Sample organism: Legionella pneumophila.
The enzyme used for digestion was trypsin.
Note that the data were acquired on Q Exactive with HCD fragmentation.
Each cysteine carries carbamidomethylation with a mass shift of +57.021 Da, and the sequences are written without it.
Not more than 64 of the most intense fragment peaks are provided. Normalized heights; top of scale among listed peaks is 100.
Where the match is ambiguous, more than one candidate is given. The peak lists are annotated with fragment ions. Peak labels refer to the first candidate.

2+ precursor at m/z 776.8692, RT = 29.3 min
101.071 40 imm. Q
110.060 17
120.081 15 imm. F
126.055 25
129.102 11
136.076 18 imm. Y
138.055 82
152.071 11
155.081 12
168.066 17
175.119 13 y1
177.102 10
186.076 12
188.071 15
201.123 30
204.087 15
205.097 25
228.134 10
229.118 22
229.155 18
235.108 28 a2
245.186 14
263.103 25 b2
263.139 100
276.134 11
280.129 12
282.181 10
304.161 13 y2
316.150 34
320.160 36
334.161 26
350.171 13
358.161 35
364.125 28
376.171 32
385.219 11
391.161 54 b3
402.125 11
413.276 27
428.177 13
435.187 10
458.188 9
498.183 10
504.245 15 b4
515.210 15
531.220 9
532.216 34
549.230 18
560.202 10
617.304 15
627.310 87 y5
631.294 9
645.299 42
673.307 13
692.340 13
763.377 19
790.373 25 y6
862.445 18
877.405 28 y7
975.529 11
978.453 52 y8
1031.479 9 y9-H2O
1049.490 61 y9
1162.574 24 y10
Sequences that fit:
1. DFQIATSYPPEER (secure, 99%)
Modified residues: none
Molecular formula: C69H101N17O24
Intensity explained: 34%
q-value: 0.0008
From protein: Type 4 coupling protein DotL (dotL, Q5ZYC6)
Precursor neutral mass: 1551.724 Da
Order not fixed by the main ion series: D1-F2, P9-E11